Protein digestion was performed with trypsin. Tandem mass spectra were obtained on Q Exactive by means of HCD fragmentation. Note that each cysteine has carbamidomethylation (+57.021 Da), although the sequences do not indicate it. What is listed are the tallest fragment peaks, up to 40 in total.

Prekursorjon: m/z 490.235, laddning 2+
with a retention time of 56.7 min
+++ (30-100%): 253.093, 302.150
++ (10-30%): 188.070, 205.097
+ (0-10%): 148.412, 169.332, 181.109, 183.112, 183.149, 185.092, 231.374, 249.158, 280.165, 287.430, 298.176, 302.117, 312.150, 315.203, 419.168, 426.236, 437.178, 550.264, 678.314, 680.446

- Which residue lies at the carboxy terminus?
  Tryptophan, symbol W.

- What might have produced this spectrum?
  HDPSLQPW
How sure: 0.99

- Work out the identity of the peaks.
  - int. PS, 185.092
- y1, 205.097
- b2, 253.093
- int. PSL-H2O, 280.165
- int. PSL, 298.176
- y2, 302.150
- b4-H2O, 419.168
- int. PSLQ, 426.236
- b4, 437.178
- b5, 550.264
- b6, 678.314

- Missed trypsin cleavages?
  No site was missed.

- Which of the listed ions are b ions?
  b2, b4, b5 and b6.